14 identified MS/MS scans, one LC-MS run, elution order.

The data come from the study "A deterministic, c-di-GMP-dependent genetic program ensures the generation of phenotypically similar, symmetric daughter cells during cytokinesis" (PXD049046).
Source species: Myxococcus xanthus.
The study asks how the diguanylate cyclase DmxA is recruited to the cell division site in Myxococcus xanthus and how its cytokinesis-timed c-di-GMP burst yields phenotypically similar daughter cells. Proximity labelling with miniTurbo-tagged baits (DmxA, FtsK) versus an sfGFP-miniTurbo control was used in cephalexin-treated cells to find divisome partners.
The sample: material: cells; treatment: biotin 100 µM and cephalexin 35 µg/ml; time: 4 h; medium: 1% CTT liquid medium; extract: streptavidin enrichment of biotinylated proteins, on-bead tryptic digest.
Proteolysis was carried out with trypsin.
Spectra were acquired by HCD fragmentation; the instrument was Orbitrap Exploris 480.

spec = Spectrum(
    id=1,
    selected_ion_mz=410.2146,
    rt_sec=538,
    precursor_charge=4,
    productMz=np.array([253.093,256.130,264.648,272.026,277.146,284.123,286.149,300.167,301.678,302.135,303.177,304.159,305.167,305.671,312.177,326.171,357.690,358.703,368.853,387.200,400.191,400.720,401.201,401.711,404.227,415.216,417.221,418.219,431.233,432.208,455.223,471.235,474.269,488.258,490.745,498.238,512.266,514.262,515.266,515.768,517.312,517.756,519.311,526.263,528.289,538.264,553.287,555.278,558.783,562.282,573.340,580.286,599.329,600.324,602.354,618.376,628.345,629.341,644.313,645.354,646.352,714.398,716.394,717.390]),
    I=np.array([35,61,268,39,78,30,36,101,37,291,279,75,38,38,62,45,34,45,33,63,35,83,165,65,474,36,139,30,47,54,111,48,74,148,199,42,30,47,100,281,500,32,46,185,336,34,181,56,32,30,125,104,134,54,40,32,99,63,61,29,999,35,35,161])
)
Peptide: KPAATHTSDAAVANAGR
Conf.: fairly confident
Runners-up: -
Matched peaks:
286.149 → y3-NH3
303.177 → y3
400.191 → y4-NH3
417.221 → y4
455.223 → b9++
471.235 → y5-NH3
488.258 → y5
490.745 → b10++
526.263 → b11++
Another precursor seems to contribute: TAELTGAR, charge 2, m/z 409.72; its peaks: b3 302.135, y4 404.227, b4 415.216, y5 517.312, y6 646.352, y7 717.390

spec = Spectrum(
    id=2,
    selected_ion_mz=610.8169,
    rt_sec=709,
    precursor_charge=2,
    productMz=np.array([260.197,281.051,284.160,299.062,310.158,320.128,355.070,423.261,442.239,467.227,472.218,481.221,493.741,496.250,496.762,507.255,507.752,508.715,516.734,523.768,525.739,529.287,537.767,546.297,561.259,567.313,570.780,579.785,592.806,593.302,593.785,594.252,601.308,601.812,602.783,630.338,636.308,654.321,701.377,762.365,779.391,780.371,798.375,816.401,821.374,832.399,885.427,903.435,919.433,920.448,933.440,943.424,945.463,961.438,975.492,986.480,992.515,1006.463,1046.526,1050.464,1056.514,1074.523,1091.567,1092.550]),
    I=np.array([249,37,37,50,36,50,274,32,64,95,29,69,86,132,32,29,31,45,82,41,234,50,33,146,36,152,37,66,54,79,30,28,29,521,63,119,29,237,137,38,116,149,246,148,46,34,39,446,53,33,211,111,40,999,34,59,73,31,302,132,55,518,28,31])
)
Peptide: EVGRPDGSYIK
Conf.: confident
Runners-up: -
Matched peaks:
260.197 → y2
284.160 → y5++
423.261 → y3
442.239 → b4
472.218 → b9-H2O++
481.221 → b9++
496.762 → y9++
537.767 → b10++
546.297 → y10++
567.313 → y5
601.812 → p-H2O++
636.308 → b6-H2O
654.321 → b6
762.365 → y7-NH3
779.391 → y7
780.371 → b8-H2O
798.375 → b8
933.440 → a9
943.424 → b9-H2O
961.438 → b9
975.492 → y9-NH3
992.515 → y9
1046.526 → a10
1056.514 → b10-H2O
1074.523 → b10

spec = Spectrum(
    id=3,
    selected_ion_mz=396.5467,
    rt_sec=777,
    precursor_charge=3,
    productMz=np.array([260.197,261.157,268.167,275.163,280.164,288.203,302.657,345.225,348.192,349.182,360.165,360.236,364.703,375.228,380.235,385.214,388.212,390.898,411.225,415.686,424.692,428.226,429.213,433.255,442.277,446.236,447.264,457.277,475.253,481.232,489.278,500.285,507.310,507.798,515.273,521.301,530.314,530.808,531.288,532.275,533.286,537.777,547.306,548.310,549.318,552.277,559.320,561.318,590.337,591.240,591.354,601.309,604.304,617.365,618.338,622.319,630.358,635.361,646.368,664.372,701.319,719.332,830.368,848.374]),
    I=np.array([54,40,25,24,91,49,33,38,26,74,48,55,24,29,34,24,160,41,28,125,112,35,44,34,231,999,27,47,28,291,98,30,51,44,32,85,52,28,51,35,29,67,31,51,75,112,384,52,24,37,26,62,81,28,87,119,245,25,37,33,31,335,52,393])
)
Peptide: LIIEDDEGRK
Conf.: confident
Runners-up: -
Matched peaks:
302.657 → y5++
360.165 → y6++
360.236 → y3
415.686 → y7-H2O++
424.692 → y7++
481.232 → y8++
489.278 → y4
537.777 → y9++
604.304 → y5
701.319 → y6-H2O
719.332 → y6
830.368 → y7-H2O
848.374 → y7
Another precursor seems to contribute: YALPSSR, charge 2, m/z 397.21; its peaks: b3 348.192, y3 349.182, y4 446.236, b5 532.275, y5 559.320, y6 630.358

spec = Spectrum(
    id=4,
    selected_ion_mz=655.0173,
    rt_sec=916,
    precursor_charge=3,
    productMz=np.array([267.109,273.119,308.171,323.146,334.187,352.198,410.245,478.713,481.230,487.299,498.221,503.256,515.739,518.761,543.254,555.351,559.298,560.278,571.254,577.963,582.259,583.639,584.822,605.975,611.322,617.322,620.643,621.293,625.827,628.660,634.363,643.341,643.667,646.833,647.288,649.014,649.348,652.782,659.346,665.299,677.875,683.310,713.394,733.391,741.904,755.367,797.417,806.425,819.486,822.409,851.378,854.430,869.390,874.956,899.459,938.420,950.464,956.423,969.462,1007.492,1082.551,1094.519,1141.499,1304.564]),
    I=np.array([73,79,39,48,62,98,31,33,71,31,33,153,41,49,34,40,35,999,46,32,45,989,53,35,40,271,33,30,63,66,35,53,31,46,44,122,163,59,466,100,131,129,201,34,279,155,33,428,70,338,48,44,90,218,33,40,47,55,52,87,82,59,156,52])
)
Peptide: LTHEQSVAIRDPEVVNR
Conf.: confident
Runners-up: -
Matched peaks:
334.187 → b3-H2O
352.198 → b3
487.299 → y4
583.639 → y15+++
584.822 → y10++
617.322 → y16+++
625.827 → b11++
634.363 → y11++
649.014 → p-H2O+++
649.348 → p-H2O+++ isotope
677.875 → y12++
713.394 → y6
733.391 → y13-NH3++
741.904 → y13++
797.417 → y14-H2O++
806.425 → y14++
874.956 → y15++
Another precursor seems to contribute: NAHSATTWSGQYVGGAEAR, charge 3, m/z 654.97; its peaks: b3 323.146, y5 503.256, y6 560.278, b6 582.259, y7 659.346, b7 683.310, y8 822.409, b8 869.390, y9 950.464, b9 956.423, y10 1007.492, y11 1094.519, b11 1141.499, b12 1304.564

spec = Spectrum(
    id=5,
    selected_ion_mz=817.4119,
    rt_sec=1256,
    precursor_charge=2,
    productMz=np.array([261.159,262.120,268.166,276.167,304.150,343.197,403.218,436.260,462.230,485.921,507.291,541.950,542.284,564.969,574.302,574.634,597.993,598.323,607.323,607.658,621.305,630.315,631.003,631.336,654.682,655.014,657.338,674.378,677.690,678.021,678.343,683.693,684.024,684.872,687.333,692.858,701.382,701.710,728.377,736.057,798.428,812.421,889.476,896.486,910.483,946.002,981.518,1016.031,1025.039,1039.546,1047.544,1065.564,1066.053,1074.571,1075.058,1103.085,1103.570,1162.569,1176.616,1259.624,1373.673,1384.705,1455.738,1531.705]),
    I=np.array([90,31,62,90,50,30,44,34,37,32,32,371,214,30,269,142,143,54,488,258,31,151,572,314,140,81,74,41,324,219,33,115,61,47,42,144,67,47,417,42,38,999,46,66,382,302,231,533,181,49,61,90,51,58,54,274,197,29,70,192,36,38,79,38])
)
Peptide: IFNPDGTSQVIADTR
Conf.: fairly confident
Runners-up: -
Matched peaks:
261.159 → b2
276.167 → y2
462.230 → y4
621.305 → y12-H2O++
630.315 → y12++
674.378 → y6
687.333 → y13++
889.476 → y8
1047.544 → y10
1162.569 → y11
1259.624 → y12
1373.673 → y13

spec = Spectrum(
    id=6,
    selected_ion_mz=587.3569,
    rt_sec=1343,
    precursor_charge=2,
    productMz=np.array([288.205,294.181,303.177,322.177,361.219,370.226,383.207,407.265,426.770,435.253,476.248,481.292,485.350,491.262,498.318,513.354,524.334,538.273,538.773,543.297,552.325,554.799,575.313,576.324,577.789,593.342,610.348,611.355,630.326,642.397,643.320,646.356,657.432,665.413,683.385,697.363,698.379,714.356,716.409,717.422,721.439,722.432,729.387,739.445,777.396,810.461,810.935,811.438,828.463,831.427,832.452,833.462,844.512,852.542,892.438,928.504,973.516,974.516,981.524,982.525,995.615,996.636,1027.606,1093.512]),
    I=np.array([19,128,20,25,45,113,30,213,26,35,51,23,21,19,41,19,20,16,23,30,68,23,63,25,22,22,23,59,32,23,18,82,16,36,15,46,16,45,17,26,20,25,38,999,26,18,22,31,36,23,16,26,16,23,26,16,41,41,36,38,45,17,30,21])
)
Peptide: (pyro)-QPLIPERPIK
Conf.: fairly confident
Runners-up: -
Matched peaks:
294.181 → a3
322.177 → b3
361.219 → y6-H2O++
370.226 → y6++
383.207 → int PER
407.265 → a4
426.770 → y7++
435.253 → b4
513.354 → y4
593.342 → int PERPI
642.397 → y5
721.439 → y6-H2O
722.432 → y6-NH3
739.445 → y6
852.542 → y7
1027.606 → b9

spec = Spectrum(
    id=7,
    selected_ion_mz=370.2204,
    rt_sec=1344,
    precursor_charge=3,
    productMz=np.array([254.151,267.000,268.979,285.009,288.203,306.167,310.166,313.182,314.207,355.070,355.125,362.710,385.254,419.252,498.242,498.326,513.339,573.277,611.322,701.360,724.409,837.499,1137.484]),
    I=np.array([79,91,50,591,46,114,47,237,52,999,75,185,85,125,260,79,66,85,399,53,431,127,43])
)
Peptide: ASLLLLEHGR
Conf.: fairly confident
Runners-up: -
Matched peaks:
254.151 → b3-H2O
306.167 → y5++
314.207 → int SLL
362.710 → y6++
419.252 → y7++
498.242 → y4
498.326 → b5
611.322 → y5
724.409 → y6
837.499 → y7

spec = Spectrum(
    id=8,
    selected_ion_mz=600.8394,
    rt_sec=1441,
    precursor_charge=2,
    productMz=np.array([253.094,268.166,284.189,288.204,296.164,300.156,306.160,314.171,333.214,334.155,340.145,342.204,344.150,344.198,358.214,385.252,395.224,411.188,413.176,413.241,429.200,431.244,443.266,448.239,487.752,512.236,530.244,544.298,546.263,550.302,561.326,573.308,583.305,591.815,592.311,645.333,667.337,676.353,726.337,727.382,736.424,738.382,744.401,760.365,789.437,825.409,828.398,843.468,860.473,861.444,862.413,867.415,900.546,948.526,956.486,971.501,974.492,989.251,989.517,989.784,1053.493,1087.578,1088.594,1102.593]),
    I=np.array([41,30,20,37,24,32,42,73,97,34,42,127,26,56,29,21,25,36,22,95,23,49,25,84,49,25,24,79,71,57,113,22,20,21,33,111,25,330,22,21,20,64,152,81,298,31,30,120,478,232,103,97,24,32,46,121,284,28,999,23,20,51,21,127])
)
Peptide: IPFVVVEQNR
Conf.: fairly confident
Runners-up: -
Matched peaks:
358.214 → b3
544.298 → y9++
546.263 → y4
645.333 → y5
727.382 → y6-NH3
744.401 → y6
843.468 → y7
1087.578 → y9

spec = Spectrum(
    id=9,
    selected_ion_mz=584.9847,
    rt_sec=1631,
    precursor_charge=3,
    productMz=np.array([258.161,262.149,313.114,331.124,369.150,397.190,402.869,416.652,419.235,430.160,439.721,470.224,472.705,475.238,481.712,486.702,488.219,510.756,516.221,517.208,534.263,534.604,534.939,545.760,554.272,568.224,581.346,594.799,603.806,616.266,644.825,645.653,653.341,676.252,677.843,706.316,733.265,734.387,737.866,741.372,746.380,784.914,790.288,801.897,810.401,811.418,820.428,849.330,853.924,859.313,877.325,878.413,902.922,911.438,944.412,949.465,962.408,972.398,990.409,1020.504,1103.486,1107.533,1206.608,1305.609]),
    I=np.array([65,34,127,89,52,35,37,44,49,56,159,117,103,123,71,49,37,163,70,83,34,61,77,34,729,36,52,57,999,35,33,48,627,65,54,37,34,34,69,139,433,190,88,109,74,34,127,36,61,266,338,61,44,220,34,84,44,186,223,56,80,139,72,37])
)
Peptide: IATIIRHELGDDFPR
Conf.: fairly confident
Runners-up: -
Matched peaks:
419.235 → y3
534.263 → y4
677.843 → y11++
706.316 → y6
734.387 → y12++
784.914 → y13++
811.418 → y14-H2O++
820.428 → y14++

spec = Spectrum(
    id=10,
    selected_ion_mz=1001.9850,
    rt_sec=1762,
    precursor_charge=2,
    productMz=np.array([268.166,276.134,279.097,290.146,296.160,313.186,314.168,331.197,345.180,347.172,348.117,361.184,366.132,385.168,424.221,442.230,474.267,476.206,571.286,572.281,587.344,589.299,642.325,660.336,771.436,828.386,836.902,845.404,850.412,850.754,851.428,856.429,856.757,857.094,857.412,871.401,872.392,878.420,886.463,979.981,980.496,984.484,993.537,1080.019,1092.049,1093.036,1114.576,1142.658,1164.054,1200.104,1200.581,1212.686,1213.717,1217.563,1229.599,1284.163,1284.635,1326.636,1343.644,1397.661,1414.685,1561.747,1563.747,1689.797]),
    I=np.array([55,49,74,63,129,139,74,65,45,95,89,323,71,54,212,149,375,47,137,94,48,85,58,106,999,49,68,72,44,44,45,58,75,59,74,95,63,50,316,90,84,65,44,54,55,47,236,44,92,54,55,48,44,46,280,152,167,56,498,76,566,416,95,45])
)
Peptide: ELAQFANDLDDPSIIADR
Conf.: confident
Runners-up: -
Matched peaks:
276.134 → int QF
290.146 → y2
296.160 → b3-H2O
313.186 → int LAQ
314.168 → b3
347.172 → int AQF
361.184 → y3
424.221 → b4-H2O
442.230 → b4
474.267 → y4
571.286 → b5-H2O
587.344 → y5
589.299 → b5
642.325 → b6-H2O
660.336 → b6
771.436 → y7
836.902 → y15-NH3++
845.404 → y15++
871.401 → b8-H2O
886.463 → y8
984.484 → b9-H2O
1114.576 → y10
1229.599 → y11
1343.644 → y12
1397.661 → y13-NH3
1414.685 → y13
1561.747 → y14
1689.797 → y15

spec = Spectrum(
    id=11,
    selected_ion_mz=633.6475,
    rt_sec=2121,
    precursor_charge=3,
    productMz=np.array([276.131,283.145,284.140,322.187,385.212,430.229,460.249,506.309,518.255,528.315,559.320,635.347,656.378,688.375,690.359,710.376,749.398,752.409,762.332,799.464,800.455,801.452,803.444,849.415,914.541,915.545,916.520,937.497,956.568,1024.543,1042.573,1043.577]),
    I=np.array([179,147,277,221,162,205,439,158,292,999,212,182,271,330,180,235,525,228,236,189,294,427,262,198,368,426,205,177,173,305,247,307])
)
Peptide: LAAFDDEIFQNEALFR
Conf.: fairly confident
Runners-up: -
Matched peaks:
322.187 → y2
430.229 → y7-H2O++
506.309 → y4
518.255 → b5
635.347 → y5
749.398 → y6
762.332 → b7

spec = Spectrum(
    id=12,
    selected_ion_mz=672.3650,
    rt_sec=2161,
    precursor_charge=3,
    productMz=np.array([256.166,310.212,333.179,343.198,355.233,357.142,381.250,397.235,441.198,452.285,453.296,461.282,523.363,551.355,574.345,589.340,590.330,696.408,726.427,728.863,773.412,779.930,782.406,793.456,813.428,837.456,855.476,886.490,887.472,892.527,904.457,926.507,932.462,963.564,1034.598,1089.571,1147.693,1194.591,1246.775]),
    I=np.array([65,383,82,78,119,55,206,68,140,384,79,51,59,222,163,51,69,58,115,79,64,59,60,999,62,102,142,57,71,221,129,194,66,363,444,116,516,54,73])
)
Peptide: DKVIELDLYAETLSHLR
Conf.: fairly confident
Runners-up: -
Matched peaks:
343.198 → b3
726.427 → y6
813.428 → b7
837.456 → y7-H2O
855.476 → y7
886.490 → y15++
926.507 → b8
1089.571 → b9

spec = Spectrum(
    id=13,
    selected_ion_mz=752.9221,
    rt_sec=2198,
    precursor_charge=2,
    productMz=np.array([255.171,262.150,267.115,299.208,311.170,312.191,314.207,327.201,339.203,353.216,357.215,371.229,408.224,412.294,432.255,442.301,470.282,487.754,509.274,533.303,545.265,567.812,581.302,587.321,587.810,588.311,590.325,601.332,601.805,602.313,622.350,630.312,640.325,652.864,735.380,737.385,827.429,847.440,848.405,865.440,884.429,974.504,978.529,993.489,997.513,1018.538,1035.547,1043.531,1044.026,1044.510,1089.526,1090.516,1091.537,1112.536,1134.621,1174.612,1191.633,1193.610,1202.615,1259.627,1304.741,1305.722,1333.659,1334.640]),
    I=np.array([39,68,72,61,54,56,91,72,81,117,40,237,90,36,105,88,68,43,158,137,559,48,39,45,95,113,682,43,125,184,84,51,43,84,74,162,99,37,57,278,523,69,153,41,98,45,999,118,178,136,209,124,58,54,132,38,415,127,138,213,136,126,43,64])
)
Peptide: SILGVGIQDLTGGFK
Conf.: confident
Runners-up: -
Matched peaks:
314.207 → b3
327.201 → int LGVG
353.216 → b4-H2O
371.229 → b4
408.224 → y4
509.274 → y5
567.812 → y11++
587.321 → y12-H2O++
587.810 → y12-NH3++
588.311 → y12-NH3++ isotope
622.350 → y6
652.864 → y13++
737.385 → y7
847.440 → y8-H2O
848.405 → y8-NH3
865.440 → y8
978.529 → y9
1035.547 → y10
1134.621 → y11
1174.612 → y12-NH3
1191.633 → y12
Another precursor seems to contribute: VAPPFKEVEFDIMYGTGISR, charge 3, m/z 752.72; its peaks: y2 262.150, y4 432.255, y5 533.303, y6 590.325, y8 884.429, y9 997.513, y10 1112.536, b11 1259.627

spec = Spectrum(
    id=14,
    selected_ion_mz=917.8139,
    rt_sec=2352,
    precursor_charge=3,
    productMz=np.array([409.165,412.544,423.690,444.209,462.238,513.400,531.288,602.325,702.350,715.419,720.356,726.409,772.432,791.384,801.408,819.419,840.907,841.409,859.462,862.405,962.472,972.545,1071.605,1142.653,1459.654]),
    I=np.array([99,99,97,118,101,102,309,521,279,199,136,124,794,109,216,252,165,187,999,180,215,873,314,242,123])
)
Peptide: SIGDAYLVTFESPTQAVLSGIAIQDR
Conf.: fairly confident
Runners-up: -
Matched peaks:
444.209 → b5
531.288 → y4
602.325 → y5
702.350 → b7-H2O
720.356 → b7
772.432 → y7
801.408 → b8-H2O
819.419 → b8
859.462 → y8
972.545 → y9
1071.605 → y10
1142.653 → y11